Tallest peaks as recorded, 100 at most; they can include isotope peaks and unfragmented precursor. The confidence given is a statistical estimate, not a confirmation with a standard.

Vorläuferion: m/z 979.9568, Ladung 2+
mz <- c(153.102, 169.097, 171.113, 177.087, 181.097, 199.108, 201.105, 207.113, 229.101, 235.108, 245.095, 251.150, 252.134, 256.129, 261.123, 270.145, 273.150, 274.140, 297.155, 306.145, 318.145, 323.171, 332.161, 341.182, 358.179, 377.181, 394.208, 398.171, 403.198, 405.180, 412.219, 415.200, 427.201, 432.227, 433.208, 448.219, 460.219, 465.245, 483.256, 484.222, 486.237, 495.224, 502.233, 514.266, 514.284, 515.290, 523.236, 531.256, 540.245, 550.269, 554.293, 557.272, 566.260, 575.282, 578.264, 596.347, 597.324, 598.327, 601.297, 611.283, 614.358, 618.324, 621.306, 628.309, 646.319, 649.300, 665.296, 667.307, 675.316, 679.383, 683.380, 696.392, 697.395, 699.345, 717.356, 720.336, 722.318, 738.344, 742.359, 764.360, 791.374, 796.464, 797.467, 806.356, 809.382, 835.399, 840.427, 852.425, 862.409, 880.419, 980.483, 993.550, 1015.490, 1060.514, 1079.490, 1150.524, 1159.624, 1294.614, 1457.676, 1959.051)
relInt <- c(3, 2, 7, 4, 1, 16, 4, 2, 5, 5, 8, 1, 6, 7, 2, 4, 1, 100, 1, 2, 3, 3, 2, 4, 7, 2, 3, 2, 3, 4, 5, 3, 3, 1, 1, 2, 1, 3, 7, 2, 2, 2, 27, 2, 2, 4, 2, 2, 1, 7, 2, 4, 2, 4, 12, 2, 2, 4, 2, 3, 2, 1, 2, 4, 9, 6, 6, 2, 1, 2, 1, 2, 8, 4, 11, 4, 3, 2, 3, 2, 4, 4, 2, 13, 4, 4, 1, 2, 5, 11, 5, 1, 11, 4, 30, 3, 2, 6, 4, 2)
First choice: YAYPATAAAPM[Oxidation]IGYPMPTG (near certain, 99%)
PTMs: oxidation on M11
Chemical formula: C90H131N19O26S2
Precursor mass error: +1.9 ppm
Share of listed intensity explained: 71%
Backbone bonds with an ion: 15 of 18
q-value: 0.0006
Neutral mass: 1957.899 Da
Annotated peaks: 169.097 is PA internal, 171.113 is IG internal, 177.087 is y2, 181.097 is PT-H2O internal, 199.108 is PT internal, 201.105 is PM-CO internal, 207.113 is a2, 229.101 is PM internal, 235.108 is b2, 245.095 is PM[Oxidation] internal, 252.134 is PAT-H2O internal, 256.129 is y3-H2O, 261.123 is YP internal, 270.145 is PAT internal, 274.140 is y3, 318.145 is GYP internal, 332.161 is AYP internal, 341.182 is PATA internal, 358.179 is PM[Oxidation]I internal, 398.171 is b3, 403.198 is AYPA internal, 405.180 is y4, 412.219 is PATAA internal, 415.200 is PM[Oxidation]IG internal, 427.201 is PMPT internal, 433.208 is YPAT internal, 483.256 is PATAAA internal, 484.222 is y5-H2O, 495.224 is b4, 502.233 is y5, 566.260 is b5, 578.264 is PM[Oxidation]IGY internal, 649.300 is b6-H2O, 665.296 is y6, 667.307 is b6, 675.316 is PM[Oxidation]IGYP internal, 720.336 is b7-H2O, 722.318 is y7, 738.344 is b7, 791.374 is b8-H2O, 809.382 is b8, 835.399 is y8, 852.425 is a9, 862.409 is b9-H2O, 880.419 is b9, 1015.490 is y10-CH4SO, 1060.514 is b11-CH4SO, 1079.490 is y10, 1150.524 is y11, 1294.614 is b13, 1457.676 is b14

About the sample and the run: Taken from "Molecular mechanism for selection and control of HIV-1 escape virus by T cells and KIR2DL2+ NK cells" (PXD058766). Species in the dataset: Homo sapiens and Human immunodeficiency virus 1. Protease treatment was omitted before the peptides were measured. The data come from Q Exactive HF.